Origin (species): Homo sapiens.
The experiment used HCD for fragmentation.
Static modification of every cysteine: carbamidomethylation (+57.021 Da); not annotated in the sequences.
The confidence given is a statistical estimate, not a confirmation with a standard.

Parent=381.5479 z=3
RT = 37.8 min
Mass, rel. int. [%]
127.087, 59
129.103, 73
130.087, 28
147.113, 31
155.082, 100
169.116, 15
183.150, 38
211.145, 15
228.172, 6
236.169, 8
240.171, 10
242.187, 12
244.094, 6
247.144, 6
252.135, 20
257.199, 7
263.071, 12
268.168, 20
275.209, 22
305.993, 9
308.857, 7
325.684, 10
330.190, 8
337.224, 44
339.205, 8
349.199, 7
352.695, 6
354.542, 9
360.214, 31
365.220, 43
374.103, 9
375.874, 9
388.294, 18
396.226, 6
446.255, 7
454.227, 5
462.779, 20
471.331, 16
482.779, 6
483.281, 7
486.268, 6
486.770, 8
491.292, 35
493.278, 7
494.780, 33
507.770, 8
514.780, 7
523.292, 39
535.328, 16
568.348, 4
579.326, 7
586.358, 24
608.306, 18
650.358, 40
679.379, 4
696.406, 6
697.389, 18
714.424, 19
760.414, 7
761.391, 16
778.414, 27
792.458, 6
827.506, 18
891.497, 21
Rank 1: PGPLQDM(ox)LKK
Confidence: 99%
Calculated monoisotopic mass: 1141.6165 Da; Mass error: +4.7 ppm; Backbone bonds with an ion: 9 of 9; Organism: Homo sapiens; Measured neutral mass: 1141.622 Da
Matched peaks: 147.113 y1; 275.209 y2; 388.294 y3; 535.328 y4; 268.168 y4^2+; 650.358 y5; 325.684 y5^2+; 778.414 y6; 891.497 y7; 446.255 y7^2+; 494.780 y8^2+; 330.190 y8^3+; 523.292 y9^2+; 349.199 y9^3+; 155.082 b2; 252.135 b3; 365.220 b4; 493.278 b5; 608.306 b6; 129.103 y1-18; 130.087 y1-17; 257.199 y2-18; 471.331 y4-64; 236.169 y4-64^2+; 586.358 y5-64; 761.391 y6-17; 827.506 y7-64; 462.779 y8-64^2+; 486.268 y8-17^2+; 491.292 y9-64^2+; 514.780 y9-17^2+; 127.087 a2; 337.224 a4; 360.214 prec-64^3+; 375.874 prec-17^3+; 183.150 PL-28 internal; 211.145 PL internal; 242.187 LK internal; 244.094 QD internal; 263.071 DM(ox) internal; 339.205 PLQ internal; 396.226 GPLQ internal